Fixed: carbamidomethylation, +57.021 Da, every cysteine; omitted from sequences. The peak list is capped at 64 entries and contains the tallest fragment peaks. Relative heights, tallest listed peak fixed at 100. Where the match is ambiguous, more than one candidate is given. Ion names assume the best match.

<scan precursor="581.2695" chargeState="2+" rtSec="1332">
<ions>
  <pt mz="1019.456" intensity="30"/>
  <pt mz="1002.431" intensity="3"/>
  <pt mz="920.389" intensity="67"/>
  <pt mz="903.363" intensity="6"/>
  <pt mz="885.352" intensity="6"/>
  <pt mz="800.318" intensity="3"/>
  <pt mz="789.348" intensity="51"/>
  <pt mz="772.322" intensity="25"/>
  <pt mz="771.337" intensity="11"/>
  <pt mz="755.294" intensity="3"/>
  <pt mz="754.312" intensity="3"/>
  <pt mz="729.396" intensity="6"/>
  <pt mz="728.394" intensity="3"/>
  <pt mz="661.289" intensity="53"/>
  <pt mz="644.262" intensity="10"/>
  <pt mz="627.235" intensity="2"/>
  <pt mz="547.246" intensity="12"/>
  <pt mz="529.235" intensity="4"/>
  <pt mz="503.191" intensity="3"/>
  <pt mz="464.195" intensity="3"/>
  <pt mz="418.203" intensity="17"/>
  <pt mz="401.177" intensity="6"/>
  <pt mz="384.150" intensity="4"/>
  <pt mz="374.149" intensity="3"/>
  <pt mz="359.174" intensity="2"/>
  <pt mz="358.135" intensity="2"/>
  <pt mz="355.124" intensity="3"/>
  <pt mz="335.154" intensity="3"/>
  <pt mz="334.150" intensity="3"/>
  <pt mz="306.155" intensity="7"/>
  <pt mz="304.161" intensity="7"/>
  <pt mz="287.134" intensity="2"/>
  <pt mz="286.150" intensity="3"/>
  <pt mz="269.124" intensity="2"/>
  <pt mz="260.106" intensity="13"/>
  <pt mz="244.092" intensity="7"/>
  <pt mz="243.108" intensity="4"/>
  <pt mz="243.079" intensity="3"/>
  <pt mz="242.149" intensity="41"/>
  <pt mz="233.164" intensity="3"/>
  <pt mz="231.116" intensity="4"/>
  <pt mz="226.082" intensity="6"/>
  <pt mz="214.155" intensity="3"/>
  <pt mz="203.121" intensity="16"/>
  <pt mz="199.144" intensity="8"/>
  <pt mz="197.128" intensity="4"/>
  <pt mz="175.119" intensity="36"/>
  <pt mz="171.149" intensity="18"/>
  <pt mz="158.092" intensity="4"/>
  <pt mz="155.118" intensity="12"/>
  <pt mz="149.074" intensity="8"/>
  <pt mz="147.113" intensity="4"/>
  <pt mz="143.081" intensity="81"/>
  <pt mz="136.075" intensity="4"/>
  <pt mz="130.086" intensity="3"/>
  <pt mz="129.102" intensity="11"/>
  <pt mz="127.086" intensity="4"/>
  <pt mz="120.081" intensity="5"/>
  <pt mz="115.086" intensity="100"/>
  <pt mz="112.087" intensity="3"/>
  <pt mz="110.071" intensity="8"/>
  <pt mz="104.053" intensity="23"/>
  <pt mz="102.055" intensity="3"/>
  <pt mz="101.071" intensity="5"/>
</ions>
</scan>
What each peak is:
a1+	115.09
b1+	143.08
y7+	920.39
y5+	661.29
y6+	789.35
b2+	242.15
y1+	175.12
y8+	1019.46
y6-NH3+	772.32
immonium M	104.05
y3+	418.20
int VM-CO	203.12
int MQ	260.11
y4+	547.25
y6-H2O+	771.34
y5-NH3+	644.26
y2+	304.16
int NE	244.09
y3-NH3+	401.18
int NE-H2O	226.08
y7-NH3+	903.36
immonium Q	101.07
y1-NH3+	158.09
int QN	243.11
y4-H2O+	529.24
int VM	231.12
a2+	214.16
immonium R-NH3	112.09
y8-NH3+	1002.43
y2-H2O+	286.15
int MQN	374.15
int MQNE	503.19
immonium E	102.06
int VMQ	359.17
y2-NH3+	287.13
int NEN	358.14
Proposed peptide: [Carbamyl]-VVMQNENER
Assignment confidence: 0.99
Other possibilities: nothing close
PTMs: carbamylation on the N-terminus
Chemical formula: C45H76N16O18S
Precursor error: +0.0 ppm
Backbone bonds with an ion: 8 of 8
Species: Homo sapiens
Neutral mass: 1160.524 Da

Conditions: Sample from Homo sapiens. Conditions of this sample: clinical group: histologically normal; time: adult; material: monocytes; extract: basic reversed-phase peptide fractionation; method: basic reversed-phase fractionation, LTQ Orbitrap Velos; fraction: 10. Protease: trypsin. Precursors were fragmented using HCD.